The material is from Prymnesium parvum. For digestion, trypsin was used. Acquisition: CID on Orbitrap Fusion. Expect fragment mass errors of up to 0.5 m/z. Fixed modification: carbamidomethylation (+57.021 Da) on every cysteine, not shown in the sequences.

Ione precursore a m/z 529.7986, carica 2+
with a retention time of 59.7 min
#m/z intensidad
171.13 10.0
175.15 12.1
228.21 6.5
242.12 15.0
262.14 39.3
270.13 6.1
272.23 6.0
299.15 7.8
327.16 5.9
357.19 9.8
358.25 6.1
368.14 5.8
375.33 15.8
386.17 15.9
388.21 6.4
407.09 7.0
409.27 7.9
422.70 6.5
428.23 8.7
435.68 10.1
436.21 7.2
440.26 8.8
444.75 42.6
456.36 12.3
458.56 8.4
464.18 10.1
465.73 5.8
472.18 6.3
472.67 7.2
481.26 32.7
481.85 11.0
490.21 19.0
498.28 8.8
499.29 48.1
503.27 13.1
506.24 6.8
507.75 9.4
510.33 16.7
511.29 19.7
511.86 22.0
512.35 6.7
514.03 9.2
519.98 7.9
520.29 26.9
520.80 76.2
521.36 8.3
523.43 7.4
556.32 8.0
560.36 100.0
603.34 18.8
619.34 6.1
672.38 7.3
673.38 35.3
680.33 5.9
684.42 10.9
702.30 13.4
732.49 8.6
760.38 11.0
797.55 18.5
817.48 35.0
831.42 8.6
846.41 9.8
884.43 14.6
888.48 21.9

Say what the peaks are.
y1 +R	175.15
y2 +S	262.14
y3 +I	375.33
y4 +Q	503.27
y5 +G	560.36
y6 +I	673.38
y7 +S	760.38
y8 +G	817.48
y8²⁺	409.27
y9 +A	888.48
y9²⁺	444.75
b2 +GL	171.13
b3 +A	242.12
b4 +G	299.15
b5 +S	386.17
b6 +I	499.29
b7 +G	556.32
b8 +Q	684.42
b9 +I	797.55
b10 +S	884.43
y3-H2O	357.19
b5-H2O	368.14
b6-H2O	481.26
precursor-H2O²⁺	520.80

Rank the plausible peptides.
GLAGSIGQISR (confidence 99%)

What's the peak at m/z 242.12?
Peak m/z 242.12 -> b3: the first 3 residues (GLA), charge 1+.

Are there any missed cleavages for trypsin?
Zero.

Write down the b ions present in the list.
b2, b3, b4, b5, b6, b7, b8, b9 and b10.